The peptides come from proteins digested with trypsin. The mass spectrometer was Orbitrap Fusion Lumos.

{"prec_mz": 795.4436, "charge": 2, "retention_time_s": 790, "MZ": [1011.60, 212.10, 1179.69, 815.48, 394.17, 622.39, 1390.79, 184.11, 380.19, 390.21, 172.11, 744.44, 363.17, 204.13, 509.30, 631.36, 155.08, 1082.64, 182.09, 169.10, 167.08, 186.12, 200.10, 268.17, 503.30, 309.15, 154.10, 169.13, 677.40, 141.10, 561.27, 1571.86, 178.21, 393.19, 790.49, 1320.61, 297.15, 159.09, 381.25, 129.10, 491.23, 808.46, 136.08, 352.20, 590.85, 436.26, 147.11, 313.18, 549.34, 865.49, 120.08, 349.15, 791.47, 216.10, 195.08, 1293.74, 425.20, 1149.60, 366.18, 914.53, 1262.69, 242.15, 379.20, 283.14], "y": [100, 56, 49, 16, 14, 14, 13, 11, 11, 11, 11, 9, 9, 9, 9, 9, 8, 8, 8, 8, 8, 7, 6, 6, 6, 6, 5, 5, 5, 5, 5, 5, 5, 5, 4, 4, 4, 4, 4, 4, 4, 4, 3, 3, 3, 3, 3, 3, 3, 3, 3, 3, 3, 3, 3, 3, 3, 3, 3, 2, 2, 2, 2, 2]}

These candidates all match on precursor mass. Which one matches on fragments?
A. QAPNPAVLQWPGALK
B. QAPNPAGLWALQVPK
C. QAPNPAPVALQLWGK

Pick C, QAPNPAPVALQLWGK. Matched b and y fragment ions: 8 for A, 8 for B and 14 for C.

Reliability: 0.99
Fragment ions: 129.10 = y1-18, 141.10 = internal-AP-28, 147.11 = y1, 159.09 = imm W, 169.10 = internal-AP, 172.11 = a2, 182.09 = b2-18, 184.11 = internal-PN-28, 186.12 = y2-18, 200.10 = b2, 204.13 = y2, 212.10 = internal-PN, 242.15 = internal-LQ, 268.17 = internal-APV, 283.14 = internal-APN, 297.15 = b3, 309.15 = internal-PNP, 313.18 = internal-ALQ, 380.19 = internal-APNP, 381.25 = internal-PVAL, 390.21 = y3, 393.19 = b4-18, 394.17 = b4-17, 436.26 = internal-PAPVA, 491.23 = b5-17, 503.30 = y4, 549.34 = internal-PAPVAL, 561.27 = b6-18, 622.39 = internal-PVALQL, 631.36 = y5, 744.44 = y6, 815.48 = y7, 1011.60 = y9, 1082.64 = y10, 1179.69 = y11, 1293.74 = y12, 1390.79 = y13